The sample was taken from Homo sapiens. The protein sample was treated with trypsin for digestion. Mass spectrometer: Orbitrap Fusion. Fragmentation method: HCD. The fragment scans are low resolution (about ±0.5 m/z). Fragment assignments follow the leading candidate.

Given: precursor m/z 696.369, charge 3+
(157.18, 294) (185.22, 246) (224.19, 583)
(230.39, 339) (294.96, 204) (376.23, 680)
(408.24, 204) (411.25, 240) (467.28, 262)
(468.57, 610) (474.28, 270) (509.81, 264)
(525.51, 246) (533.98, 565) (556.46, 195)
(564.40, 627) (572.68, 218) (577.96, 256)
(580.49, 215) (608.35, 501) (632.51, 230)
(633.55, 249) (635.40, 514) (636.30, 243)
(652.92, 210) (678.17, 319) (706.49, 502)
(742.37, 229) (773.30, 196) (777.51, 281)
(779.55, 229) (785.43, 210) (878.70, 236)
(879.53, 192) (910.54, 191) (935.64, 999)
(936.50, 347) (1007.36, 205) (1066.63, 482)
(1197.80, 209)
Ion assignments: y1 +K[TMT6plex] 376.23, y3 +TS 564.40, y4 +A 635.40, y5 +A 706.49, y6 +A 777.51, b4 632.51, b5 +F 779.55, b6 +V 878.70, b7 +G 935.64, b7++ 468.57, b8 +M 1066.63, b8++ 533.98, b9 +M 1197.80, y4 isotope 636.30, b7 isotope 936.50
Candidates, best first:
1) [TMT6plex]-EASDFVGMMLAAATSK[TMT6plex], probability 99%
Modified residues: a TMT 6/10/11-plex tag on the N-terminus and a TMT 6/10/11-plex tag on K16 | Calculated mass: 2086.0844 Da | Matched intensity: 51% | Cleavages seen: 11 of 15 | From protein: Solute carrier family 25 member 36 (SLC25A36, Q96CQ1) | Residues: 222-237 | Precursor neutral mass: 2086.085 Da